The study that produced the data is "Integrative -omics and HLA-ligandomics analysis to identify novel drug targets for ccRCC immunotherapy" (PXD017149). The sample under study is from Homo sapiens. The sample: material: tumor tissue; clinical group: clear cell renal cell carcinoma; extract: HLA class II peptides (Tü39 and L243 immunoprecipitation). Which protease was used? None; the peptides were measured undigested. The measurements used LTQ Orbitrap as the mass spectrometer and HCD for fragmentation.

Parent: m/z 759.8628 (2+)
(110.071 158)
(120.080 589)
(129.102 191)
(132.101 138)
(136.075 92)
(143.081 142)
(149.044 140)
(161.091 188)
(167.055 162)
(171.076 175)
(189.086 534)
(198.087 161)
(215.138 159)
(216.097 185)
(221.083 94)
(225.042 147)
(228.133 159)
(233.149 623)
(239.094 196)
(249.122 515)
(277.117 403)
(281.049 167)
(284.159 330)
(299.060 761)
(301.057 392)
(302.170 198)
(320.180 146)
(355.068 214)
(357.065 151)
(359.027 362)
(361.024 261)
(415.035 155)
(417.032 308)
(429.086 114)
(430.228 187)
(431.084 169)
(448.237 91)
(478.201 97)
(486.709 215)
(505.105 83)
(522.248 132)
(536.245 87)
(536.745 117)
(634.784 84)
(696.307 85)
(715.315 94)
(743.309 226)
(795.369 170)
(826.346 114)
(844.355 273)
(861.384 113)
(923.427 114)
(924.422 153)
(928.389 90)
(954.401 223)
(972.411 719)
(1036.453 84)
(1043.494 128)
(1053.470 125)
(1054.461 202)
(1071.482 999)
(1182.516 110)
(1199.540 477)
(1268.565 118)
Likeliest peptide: FENTNHTQVQSTL
Estimated confidence: 99%
Modifications: none; Calculated monoisotopic mass: 1517.7110 Da; Precursor mass error: +0.0 ppm; Share of listed intensity explained: 60%; Bond coverage: 8 of 12; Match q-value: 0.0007; Organism: Homo sapiens; Order not fixed by the main ion series: F1-E2, N3-H6
Interpreted peaks: 110.071: immonium H, 120.080: immonium F, 132.101: y1, 161.091: ST-CO internal, 171.076: ST-H2O internal, 189.086: ST internal, 198.087: NT-H2O internal, 215.138: y2-H2O, 216.097: NT internal, 228.133: QV internal, 233.149: y2, 249.122: a2, 277.117: b2, 302.170: y3-H2O, 320.180: y3, 430.228: y4-H2O, 448.237: y4, 478.201: b8-NH3 2+, 486.709: b8 2+, 536.245: b9 2+, 634.784: b11-H2O 2+, 715.315: a6, 743.309: b6, 826.346: b7-H2O, 844.355: b7, 954.401: b8-H2O, 972.411: b8, 1053.470: b9-H2O, 1054.461: b9-NH3, 1071.482: b9, 1182.516: b10-NH3, 1199.540: b10, 1268.565: b11-H2O